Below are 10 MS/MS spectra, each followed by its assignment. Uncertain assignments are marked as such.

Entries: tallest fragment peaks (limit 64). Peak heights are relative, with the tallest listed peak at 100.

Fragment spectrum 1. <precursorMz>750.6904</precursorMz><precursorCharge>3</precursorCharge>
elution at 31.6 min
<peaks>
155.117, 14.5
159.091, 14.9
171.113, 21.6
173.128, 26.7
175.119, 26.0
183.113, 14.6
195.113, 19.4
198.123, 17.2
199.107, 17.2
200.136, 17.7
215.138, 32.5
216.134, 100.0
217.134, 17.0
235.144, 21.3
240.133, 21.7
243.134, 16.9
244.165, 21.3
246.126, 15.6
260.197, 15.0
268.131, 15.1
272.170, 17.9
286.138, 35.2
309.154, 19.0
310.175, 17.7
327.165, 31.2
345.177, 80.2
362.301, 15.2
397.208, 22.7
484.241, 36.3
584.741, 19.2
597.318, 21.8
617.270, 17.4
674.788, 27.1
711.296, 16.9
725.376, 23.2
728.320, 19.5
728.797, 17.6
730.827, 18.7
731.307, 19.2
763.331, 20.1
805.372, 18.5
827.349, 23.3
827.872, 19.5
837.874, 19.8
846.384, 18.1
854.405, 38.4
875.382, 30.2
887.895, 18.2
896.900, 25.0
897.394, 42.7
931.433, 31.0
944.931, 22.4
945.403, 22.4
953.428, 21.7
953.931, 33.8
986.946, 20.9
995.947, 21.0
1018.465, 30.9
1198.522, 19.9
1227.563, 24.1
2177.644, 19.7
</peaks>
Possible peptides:
* SKELTTEIDNNIEQISSYK plus a potassium ion in place of a proton (+37.956 Da), site not determined, 0.90
Ions assigned: 216.134 is b2 | 345.177 is b3 | 897.394 is y15^2 iso1 | 484.241 is y4 | 953.931 is y16^2 iso1 | 327.165 is b3-18 | 674.788 is y11^2 | 896.900 is y15^2 | 1227.563 is b11-18 | 725.376 is y6 | 397.208 is y3 | 944.931 is y16-17^2 | 597.318 is y5 | 953.428 is y16^2 | 763.331 is b13^2 | 837.874 is y14-17^2 | 887.895 is y15-18^2 | 846.384 is y14^2 | 310.175 is y2 | 617.270 is y10^2 | 198.123 is b2-18 | 199.107 is y3^2

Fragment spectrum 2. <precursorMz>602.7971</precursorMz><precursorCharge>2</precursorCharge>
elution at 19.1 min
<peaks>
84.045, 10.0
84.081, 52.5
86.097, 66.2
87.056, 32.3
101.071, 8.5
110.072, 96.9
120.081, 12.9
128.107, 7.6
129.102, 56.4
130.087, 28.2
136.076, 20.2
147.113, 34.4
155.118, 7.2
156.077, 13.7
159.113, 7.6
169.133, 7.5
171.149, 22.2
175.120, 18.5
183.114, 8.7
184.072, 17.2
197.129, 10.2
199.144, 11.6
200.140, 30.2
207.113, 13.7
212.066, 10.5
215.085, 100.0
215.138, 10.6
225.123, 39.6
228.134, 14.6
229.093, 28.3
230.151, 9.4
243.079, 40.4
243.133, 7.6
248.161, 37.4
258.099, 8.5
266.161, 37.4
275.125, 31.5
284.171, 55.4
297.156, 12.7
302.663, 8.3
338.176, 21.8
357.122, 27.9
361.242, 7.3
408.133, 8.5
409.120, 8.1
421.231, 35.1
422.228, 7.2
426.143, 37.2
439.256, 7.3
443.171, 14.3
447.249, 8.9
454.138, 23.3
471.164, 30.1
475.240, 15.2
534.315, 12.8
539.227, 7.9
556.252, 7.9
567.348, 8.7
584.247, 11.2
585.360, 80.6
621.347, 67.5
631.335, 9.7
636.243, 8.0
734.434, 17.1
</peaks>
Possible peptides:
* C(pyrocam)VNNISIHHK, 0.75
* other, 0.25
Ions assigned: 215.085 is a2 | 110.072 is immonium H | 621.347 is y5 | 86.097 is immonium L/I | 129.102 is y1-18 | 284.171 is y2 | 84.081 is immonium K-17 | 243.079 is b2 | 266.161 is y2-18 | 421.231 is y3 | 147.113 is y1 | 87.056 is immonium N | 275.125 is HH internal | 200.140 is NI-28 internal | 471.164 is b4 | 229.093 is NN internal | 130.087 is y1-17 | 357.122 is b3 | 454.138 is b4-17 | 734.434 is y6 | 475.240 is SIHH internal | 228.134 is NI internal | 443.171 is a4 | 534.315 is y4 | 584.247 is b5 | 302.663 is y5-17^2 | 556.252 is a5

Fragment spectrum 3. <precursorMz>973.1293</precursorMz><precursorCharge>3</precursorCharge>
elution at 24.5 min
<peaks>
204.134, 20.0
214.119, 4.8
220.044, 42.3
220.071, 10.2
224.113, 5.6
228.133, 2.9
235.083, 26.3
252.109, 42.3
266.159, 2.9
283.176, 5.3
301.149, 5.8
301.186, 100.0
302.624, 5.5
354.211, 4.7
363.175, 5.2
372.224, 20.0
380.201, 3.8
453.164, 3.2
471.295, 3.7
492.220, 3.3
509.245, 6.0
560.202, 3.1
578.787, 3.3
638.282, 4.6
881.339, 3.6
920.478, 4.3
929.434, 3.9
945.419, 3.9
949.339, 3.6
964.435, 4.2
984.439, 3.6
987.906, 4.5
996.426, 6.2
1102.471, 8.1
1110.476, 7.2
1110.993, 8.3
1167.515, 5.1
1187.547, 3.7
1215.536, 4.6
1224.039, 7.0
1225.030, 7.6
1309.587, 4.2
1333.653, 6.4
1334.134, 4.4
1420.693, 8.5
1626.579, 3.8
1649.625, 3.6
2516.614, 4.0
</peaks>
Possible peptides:
* NHKEEMSQLTGQNSGDVNVEINVAPGK plus a sodium ion in place of a proton (+21.982 Da), site not determined, 0.90
Ions assigned: 301.186 is y3 | 252.109 is b2 | 235.083 is b2-17 | 204.134 is y2 | 372.224 is y4 | 1420.693 is y14 | 1110.476 is b20^2 | 1224.039 is b22^2 | 1333.653 is y13 | 996.426 is b18^2 | 509.245 is b4 | 224.113 is a2 | 283.176 is y3-18 | 363.175 is b3-17 | 214.119 is VN internal | 354.211 is y4-18 | 638.282 is b5 | 1215.536 is b22-17^2 | 987.906 is b18-17^2 | 380.201 is b3 | 471.295 is y5 | 984.439 is b8 | 492.220 is b4-17 | 228.133 is IN internal | 266.159 is HK internal

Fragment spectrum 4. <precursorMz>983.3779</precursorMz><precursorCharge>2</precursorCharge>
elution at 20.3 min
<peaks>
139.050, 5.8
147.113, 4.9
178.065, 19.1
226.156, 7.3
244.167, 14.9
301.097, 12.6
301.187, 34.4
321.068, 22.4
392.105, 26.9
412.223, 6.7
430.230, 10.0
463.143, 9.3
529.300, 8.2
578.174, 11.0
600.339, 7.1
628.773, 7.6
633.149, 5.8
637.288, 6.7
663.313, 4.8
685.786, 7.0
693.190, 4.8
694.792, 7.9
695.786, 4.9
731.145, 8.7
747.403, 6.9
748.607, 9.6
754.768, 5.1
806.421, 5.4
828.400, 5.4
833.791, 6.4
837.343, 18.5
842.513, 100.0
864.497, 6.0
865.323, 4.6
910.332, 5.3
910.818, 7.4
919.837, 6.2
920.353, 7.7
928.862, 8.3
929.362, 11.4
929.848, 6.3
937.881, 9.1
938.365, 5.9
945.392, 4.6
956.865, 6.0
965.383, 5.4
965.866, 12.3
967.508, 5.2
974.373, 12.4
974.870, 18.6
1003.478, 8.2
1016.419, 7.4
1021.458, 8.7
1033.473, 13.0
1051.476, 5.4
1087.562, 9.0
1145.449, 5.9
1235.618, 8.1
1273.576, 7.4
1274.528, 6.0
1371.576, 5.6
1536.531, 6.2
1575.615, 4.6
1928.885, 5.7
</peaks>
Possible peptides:
* C(cam)C(cam)AADDKEAC(cam)FAVEGPK with a calcium ion in place of two protons (+37.947 Da); the site is not settled, 0.90
Ions assigned: 301.187 is y3 | 392.105 is b3 | 321.068 is b2 | 974.870 is parent-17^2 | 244.167 is y2 | 974.373 is parent-18^2 | 578.174 is b5 | 430.230 is y4 | 463.143 is b4 | 529.300 is y5 | 694.792 is y12^2 | 628.773 is y11-17^2 | 1273.576 is y11 | 226.156 is y2-18 | 600.339 is y6 | 685.786 is y12-18^2 | 747.403 is y7 | 637.288 is y11^2 | 412.223 is y4-18 | 1536.531 is b13 | 1145.449 is y10 | 1371.576 is y12-17 | 910.332 is b16^2 | 147.113 is y1 | 693.190 is b6

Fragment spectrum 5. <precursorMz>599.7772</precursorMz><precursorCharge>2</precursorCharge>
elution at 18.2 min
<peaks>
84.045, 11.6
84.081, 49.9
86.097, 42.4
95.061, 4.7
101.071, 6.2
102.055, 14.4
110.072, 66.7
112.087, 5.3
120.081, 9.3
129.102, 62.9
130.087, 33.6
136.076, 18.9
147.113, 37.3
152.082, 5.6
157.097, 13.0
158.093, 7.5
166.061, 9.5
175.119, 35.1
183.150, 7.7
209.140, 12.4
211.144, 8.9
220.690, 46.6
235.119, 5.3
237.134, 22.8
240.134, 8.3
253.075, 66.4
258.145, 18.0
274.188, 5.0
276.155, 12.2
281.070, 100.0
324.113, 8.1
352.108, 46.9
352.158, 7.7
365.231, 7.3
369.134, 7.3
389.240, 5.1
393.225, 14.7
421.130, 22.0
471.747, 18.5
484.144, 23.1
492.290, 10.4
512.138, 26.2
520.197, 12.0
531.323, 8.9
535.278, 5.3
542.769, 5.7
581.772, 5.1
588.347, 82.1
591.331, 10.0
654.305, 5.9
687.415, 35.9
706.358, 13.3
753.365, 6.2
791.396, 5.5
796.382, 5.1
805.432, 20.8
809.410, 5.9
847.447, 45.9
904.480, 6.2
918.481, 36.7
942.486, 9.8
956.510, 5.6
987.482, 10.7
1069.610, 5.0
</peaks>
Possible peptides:
* C(pyrocam)HAC(cam)VGGTVVR, 0.75
* other, 0.25
Ions assigned: 281.070 is b2 | 588.347 is y6 | 110.072 is immonium H | 253.075 is a2 | 129.102 is VG-28 internal | 352.108 is b3 | 847.447 is y8 | 918.481 is y9 | 687.415 is y7 | 175.119 is y1 | 512.138 is b4 | 484.144 is a4 | 258.145 is GTV internal | 157.097 is VG internal | 531.323 is y5 | 240.134 is GTV-18 internal | 324.113 is a3 | 158.093 is y1-17 | 369.134 is HAC(cam) internal | 112.087 is immonium R-17 | 274.188 is y2

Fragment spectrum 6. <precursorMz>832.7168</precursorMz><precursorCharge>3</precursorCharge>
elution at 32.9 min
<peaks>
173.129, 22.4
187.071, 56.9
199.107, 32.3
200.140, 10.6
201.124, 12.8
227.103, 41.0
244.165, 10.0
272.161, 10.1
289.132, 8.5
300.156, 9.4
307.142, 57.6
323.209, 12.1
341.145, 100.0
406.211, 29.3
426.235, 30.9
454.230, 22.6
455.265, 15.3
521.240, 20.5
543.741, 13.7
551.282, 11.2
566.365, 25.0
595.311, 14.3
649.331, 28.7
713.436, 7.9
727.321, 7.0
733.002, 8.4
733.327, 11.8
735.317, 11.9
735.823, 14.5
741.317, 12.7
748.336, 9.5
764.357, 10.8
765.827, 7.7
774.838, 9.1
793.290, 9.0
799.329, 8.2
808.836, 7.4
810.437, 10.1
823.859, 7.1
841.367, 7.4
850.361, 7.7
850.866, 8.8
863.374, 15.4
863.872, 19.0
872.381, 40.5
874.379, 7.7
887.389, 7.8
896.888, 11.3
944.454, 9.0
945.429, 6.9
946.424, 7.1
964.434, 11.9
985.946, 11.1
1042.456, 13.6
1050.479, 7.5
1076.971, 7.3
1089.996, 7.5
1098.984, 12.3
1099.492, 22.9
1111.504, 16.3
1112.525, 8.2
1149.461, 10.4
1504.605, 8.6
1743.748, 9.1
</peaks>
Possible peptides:
* DAIPENLPPLTADFAEDKDVC(cam)K and a potassium ion in place of a proton (+37.956 Da), position not fixed by the fragments, 0.90
Ions assigned: 341.145 is PEN internal | 307.142 is y2 | 187.071 is b2 | 872.381 is y15^2 | 406.211 is y3 | 649.331 is y5 | 1099.492 is y19^2 iso1 | 454.230 is IPEN internal | 521.240 is y4 | 863.872 is y15-17^2 | 1111.504 is y9 | 863.374 is y15-18^2 | 1098.984 is y19^2 | 964.434 is y8 | 551.282 is PENLP internal | 985.946 is y17^2 | 764.357 is y6 | 272.161 is a3 | 300.156 is b3 | 1743.748 is y15 | 289.132 is y2-18 | 733.002 is y19^3 | 1089.996 is y19-18^2 | 1050.479 is y18^2 | 823.859 is y14^2 | 946.424 is y8-18

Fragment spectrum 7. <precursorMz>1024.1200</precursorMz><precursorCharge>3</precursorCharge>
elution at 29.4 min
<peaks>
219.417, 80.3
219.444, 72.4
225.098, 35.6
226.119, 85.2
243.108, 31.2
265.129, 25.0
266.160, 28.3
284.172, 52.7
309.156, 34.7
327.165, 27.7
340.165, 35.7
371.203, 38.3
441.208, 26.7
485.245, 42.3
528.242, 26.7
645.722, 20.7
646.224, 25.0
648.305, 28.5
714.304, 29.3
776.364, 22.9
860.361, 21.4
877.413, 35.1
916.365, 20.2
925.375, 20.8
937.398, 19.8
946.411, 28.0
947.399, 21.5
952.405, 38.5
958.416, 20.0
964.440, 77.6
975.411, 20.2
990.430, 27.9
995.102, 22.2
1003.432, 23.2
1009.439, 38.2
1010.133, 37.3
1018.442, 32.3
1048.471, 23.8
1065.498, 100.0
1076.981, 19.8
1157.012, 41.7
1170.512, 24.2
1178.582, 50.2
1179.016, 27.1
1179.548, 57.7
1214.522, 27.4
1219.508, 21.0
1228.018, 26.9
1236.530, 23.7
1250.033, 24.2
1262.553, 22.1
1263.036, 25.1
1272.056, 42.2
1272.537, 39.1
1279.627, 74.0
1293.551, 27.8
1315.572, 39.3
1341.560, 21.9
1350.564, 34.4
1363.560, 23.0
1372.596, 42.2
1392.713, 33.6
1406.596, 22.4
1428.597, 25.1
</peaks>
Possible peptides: no confident match

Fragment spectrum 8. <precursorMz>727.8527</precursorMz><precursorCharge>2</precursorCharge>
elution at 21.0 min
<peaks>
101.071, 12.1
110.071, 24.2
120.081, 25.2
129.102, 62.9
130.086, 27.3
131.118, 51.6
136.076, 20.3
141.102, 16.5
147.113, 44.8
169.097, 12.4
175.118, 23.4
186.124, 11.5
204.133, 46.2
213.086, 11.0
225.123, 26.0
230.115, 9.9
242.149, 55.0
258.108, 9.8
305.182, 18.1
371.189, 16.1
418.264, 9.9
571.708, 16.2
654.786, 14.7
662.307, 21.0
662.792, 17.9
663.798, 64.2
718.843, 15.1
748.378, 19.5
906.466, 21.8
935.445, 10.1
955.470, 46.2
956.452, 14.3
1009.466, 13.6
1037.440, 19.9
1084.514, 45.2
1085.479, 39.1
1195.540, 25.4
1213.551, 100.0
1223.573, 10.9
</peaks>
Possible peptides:
* IQEEGTEVELTGK + a sodium ion in place of a proton (+21.982 Da) (site open), 0.90
Ions assigned: 1213.551 is y11 | 129.102 is y1-18 | 242.149 is b2 | 204.133 is y2 | 955.470 is y9 | 1084.514 is y10 | 147.113 is y1 | 130.086 is y1-17 | 225.123 is b2-17 | 1195.540 is y11-18 | 662.307 is y12-18^2 | 1037.440 is b9 | 305.182 is y3 | 662.792 is y12-17^2 | 371.189 is b3 | 718.843 is parent-18^2 | 101.071 is immonium Q | 186.124 is y2-18 | 418.264 is y4 | 230.115 is QE-28 internal | 258.108 is QE internal

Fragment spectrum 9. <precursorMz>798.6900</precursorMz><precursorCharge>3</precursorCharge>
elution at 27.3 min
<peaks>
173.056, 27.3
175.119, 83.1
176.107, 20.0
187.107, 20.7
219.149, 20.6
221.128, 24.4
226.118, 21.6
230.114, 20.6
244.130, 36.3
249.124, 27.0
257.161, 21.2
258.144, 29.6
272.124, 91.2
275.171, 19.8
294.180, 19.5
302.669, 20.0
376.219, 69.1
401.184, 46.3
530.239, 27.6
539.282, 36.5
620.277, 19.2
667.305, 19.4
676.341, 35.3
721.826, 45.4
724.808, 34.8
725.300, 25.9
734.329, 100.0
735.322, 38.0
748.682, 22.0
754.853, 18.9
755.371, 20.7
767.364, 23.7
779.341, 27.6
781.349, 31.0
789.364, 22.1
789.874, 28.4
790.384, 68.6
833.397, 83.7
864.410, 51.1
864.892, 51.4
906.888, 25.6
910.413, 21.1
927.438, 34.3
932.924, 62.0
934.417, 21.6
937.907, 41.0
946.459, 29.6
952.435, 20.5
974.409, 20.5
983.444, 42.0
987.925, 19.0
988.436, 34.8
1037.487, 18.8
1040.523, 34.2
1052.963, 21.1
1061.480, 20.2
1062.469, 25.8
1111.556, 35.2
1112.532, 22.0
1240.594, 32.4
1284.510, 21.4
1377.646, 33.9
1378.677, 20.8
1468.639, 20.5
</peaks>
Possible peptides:
* YGAHTHGIDIC(cam)SNIVNMANER and a sodium ion in place of a proton (+21.982 Da), position not fixed by the fragments, 0.90
Ions assigned: 734.329 is y6 | 833.397 is y7 | 175.119 is y1 | 932.924 is y16^2 | 864.410 is y15^2 | 401.184 is y3-17 | 983.444 is y17^2 | 724.808 is b13^2 | 781.349 is b14^2 | 530.239 is b5 | 779.341 is y13^2 | 974.409 is b9 | 667.305 is b6 | 620.277 is y5

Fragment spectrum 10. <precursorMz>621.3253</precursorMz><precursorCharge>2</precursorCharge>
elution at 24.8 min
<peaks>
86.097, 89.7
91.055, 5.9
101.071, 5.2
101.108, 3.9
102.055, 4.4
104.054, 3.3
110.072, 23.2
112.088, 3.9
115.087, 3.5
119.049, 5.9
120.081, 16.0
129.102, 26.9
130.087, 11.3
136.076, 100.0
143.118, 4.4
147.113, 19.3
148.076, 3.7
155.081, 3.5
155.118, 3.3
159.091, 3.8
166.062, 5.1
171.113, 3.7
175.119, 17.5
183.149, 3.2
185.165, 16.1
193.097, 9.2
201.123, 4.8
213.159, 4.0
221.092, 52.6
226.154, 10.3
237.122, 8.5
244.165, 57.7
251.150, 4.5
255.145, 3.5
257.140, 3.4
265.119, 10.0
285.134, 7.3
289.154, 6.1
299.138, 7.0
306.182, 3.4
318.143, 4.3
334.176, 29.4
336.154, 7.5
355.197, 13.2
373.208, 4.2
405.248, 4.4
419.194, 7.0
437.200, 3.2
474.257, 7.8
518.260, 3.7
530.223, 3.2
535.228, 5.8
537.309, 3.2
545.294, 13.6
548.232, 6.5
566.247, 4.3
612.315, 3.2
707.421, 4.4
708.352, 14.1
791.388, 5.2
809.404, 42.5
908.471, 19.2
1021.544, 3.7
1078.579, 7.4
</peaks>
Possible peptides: unknown

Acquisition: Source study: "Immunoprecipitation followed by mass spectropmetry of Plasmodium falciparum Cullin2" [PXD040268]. Species: Plasmodium falciparum 3D7. Saponin-isolated parasites lysed in NP-40 buffer, anti-HA immunoprecipitation with protein A/G beads, SDS elution, in-gel stacking, trypsin digestion; LC-MS/MS on Q Exactive HF with HCD fragmentation. Recorded for this sample: material: asexual blood-stage parasites (saponin-isolated); genotype: PfCullin-2-cDDHA knock-in (HA-tagged); treatment: bait PfCullin-2-HA; extract: anti-HA immunoprecipitate. For digestion, trypsin was used. The spectra come from Q Exactive HF, and fragmentation was by HCD.